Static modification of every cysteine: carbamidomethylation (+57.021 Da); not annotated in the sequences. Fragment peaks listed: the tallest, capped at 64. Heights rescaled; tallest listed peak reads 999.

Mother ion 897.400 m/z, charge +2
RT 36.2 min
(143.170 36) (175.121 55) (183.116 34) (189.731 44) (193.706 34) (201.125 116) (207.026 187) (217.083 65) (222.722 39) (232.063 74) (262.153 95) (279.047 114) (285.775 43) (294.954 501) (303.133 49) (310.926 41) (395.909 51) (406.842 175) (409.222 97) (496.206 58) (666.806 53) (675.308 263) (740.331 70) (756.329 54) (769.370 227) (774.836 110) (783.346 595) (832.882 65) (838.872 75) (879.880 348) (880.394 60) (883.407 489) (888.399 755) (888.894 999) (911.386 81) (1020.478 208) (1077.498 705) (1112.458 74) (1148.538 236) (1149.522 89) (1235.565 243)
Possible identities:
1. EVSENSAGHNSSWFSR (0.99)
Modified residues: none
Formula: C75H108N24O28
Theoretical neutral mass: 1792.7765 Da
Protein match: Cas scaffolding protein family member 4 (CASS4, Q9NQ75)
Observed mass: 1792.785 Da
Interpreted peaks: 175.12 -> y1, 201.13 -> a2, 217.08 -> int(SE), 262.15 -> y2, 409.22 -> y3, 666.81 -> y12-NH3^2, 675.31 -> y12^2, 756.33 -> b8-H2O, 769.37 -> y6, 774.84 -> y14-NH3^2, 783.35 -> y14^2, 832.88 -> y15^2, 883.41 -> y7, 888.40 -> precursor-H2O^2, 888.89 -> precursor-NH3^2, 911.39 -> b9, 1020.48 -> y8, 1077.50 -> y9, 1112.46 -> b11, 1148.54 -> y10, 1235.57 -> y11

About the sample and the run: This sample is of Homo sapiens origin. The proteins had been digested by trypsin. Peptides were fragmented with HCD.